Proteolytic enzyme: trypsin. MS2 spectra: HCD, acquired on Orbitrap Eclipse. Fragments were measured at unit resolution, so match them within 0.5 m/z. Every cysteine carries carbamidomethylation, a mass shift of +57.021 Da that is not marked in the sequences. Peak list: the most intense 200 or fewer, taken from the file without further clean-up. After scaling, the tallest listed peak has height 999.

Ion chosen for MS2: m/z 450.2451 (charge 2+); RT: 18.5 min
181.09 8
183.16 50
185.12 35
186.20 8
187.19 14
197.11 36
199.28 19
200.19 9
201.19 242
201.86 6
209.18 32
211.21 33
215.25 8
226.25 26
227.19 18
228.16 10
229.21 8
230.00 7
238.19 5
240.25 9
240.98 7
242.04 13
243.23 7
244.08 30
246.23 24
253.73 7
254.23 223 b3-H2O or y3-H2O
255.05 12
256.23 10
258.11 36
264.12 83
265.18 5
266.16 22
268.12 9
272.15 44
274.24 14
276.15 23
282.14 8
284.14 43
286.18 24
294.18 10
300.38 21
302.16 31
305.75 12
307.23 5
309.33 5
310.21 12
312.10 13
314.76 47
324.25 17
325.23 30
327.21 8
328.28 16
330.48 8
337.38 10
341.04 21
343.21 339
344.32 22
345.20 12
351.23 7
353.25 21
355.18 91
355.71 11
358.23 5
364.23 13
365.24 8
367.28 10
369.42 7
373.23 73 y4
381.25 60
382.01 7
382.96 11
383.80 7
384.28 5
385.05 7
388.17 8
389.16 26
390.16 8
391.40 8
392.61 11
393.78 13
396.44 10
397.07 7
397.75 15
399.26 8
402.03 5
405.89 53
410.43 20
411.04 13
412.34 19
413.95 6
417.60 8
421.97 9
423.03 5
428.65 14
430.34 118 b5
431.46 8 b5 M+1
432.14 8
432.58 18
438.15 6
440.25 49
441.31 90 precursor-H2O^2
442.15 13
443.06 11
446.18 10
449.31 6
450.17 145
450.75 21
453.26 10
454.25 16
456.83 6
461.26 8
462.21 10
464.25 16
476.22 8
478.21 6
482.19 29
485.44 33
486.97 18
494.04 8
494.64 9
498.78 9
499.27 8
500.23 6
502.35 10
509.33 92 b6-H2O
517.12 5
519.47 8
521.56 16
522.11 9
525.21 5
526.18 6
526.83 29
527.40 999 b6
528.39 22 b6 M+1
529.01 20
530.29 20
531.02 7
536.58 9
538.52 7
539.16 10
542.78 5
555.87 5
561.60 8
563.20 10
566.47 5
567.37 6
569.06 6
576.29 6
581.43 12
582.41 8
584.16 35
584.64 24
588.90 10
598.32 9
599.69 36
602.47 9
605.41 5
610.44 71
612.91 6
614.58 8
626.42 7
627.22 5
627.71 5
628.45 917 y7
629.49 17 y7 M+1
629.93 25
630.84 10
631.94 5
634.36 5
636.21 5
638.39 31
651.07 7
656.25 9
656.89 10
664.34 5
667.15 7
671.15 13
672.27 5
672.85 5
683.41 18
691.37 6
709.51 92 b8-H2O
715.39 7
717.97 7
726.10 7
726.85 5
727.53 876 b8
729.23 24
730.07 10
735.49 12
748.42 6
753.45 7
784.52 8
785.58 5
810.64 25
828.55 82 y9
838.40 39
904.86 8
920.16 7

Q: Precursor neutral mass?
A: A neutral mass of 898.476 Da follows from (m/z − 1.00728) × 2.

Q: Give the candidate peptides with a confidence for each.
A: ASLSAPTVGP
Confidence: 98%
Other contenders: none in contention

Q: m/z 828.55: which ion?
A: The identity of the m/z 828.55 peak is y9: the last 9 residues (SLSAPTVGP), charge 1+.

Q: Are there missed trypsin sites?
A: No missed cleavages.

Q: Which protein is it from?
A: Non-structural maintenance of chromosomes element 3 homolog (Nsmce3, Q9CPR8), residues 44 to 53.